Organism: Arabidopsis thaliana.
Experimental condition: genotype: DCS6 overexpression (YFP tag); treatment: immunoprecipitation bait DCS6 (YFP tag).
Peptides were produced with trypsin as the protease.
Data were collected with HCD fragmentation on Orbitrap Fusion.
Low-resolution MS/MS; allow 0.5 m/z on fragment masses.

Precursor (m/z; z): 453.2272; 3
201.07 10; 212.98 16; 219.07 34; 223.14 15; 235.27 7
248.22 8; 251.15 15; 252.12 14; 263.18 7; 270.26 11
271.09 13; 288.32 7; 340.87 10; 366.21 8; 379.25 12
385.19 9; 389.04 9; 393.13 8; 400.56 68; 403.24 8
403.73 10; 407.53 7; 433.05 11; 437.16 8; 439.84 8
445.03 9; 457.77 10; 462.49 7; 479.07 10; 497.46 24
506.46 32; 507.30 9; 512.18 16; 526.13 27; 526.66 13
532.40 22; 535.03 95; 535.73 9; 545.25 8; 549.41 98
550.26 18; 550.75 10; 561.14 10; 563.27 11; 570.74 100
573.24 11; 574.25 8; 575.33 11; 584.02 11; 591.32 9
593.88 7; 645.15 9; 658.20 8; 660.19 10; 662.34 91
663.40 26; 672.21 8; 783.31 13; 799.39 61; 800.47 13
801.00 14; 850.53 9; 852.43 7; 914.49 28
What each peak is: b2-H2O (201.07), b2 (219.07), y2-H2O (270.26), y2-NH3 or b6-H2O 2+ (271.09), y2 (288.32), y3-NH3 (385.19), y6 2+ (400.56), y7 2+ (457.77), b9 2+ (479.07), y8 2+ (506.46), y9 2+ (535.03), b10 2+ (535.73), y4 (549.41), y4 isotope (550.26), y10 2+ (570.74), y5 (662.34), y5 isotope (663.40), y6 (799.39), y6 isotope (800.47), y7 (914.49)
Sequence: SMAGPDHLFNLR (99%)
Modifications: none
Formula: C59H92N18O17S
Precursor error: -0.8 ppm
Bond coverage: 9 of 11
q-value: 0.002
Protein match: Coatomer subunit epsilon-1 (At1g30630, Q9SA78)
Position in protein: 3-14
Measured neutral mass: 1356.660 Da
Cleavage: one end was not made by the enzyme